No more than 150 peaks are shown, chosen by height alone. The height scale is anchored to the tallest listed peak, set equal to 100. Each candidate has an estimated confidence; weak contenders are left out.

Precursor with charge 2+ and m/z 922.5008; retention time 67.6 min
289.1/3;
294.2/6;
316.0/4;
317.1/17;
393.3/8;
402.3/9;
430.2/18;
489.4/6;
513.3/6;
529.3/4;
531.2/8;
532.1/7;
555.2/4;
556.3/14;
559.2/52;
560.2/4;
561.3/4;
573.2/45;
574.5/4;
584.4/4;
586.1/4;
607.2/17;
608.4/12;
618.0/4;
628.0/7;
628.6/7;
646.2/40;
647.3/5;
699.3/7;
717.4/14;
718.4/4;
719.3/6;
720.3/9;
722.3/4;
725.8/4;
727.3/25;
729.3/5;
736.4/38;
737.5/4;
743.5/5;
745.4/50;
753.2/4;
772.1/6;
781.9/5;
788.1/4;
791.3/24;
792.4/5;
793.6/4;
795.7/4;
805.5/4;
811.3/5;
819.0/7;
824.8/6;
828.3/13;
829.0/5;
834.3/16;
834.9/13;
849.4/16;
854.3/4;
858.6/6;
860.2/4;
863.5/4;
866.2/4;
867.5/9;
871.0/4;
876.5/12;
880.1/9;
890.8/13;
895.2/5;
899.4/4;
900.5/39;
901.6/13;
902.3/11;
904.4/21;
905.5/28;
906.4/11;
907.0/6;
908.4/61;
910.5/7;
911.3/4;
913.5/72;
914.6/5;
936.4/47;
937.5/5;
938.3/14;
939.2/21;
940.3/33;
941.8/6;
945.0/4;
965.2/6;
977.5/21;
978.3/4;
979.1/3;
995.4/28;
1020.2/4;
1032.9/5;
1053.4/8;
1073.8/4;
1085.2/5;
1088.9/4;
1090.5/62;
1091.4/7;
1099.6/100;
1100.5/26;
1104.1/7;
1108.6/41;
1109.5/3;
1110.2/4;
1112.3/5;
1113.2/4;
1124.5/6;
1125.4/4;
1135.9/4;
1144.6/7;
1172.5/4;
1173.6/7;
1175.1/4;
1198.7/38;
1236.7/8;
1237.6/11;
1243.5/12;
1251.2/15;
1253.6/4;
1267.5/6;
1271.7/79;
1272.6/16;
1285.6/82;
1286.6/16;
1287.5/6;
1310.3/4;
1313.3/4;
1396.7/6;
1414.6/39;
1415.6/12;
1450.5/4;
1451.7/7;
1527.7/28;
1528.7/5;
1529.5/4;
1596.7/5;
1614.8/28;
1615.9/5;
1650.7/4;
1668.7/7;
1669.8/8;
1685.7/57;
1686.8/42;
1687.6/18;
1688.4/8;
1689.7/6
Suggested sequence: [TMT6plex]-SLESVYSLYPTLSR
Probability: 99%
PTMs: a TMT 6/10/11-plex tag on the N-terminus
Calculated mass: 1842.9930 Da
Precursor mass error: -3.2 ppm
Matched intensity: 57%
Backbone bonds with an ion: 10 of 13
From protein: Serine-protein kinase ATM (ATM, Q13315)
Species: Homo sapiens
Measured neutral mass: 1842.987 Da
Assigned peaks: y5+ (573.2); y6+ (736.4); y7+ (849.4); y8+ (936.4); y9+ (1099.6); y10+ (1198.7); y11+ (1285.6); y12+ (1414.6); y13+ (1527.7); b1+ (317.1); b2+ (430.2); b3+ (559.2); b4+ (646.2); b5+ (745.4); b6+ (908.4); b7+ (995.4); b8+ (1108.6); b9+ (1271.7); b13+ (1669.8); y5-H2O+ (555.2); y5-NH3+ (556.3); y6-NH3+ (719.3); y12-H2O+ (1396.7); b5-H2O+ (727.3); b7-H2O+ (977.5); b8-H2O+ (1090.5); b9-H2O+ (1253.6); b11-H2O+ (1451.7); a1+ (289.1); a2+ (402.3); a3+ (531.2); a5+ (717.4); prec-H2O++ (913.5); b3+ isotope (560.2); b4+ isotope (647.3); y6+ isotope (737.5); y8+ isotope (937.5); b7-H2O+ isotope (978.3); b8-H2O+ isotope (1091.4); y9+ isotope (1100.5); b8+ isotope (1109.5); b9+ isotope (1272.6); y11+ isotope (1286.6); y12+ isotope (1415.6); y13+ isotope (1528.7)

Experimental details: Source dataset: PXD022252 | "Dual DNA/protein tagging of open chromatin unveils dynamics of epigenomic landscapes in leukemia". Sample origin: Homo sapiens. The study introduces iDAPT, a combined transposase/peroxidase method that tags DNA and proteins at accessible chromatin, and uses iDAPT-MS to identify proteins bound to open chromatin. It was applied to human leukemia cell lines, including granulocytic differentiation of acute promyelocytic leukemia cells. Conditions are multiplexed by TMT labelling within each run. Sample conditions: material: nuclear lysate; extract: streptavidin enrichment of biotin-tagged chromatin proteins. The protease used was trypsin. Measured on LTQ Orbitrap (CID). Expect fragment mass errors of up to 0.5 m/z.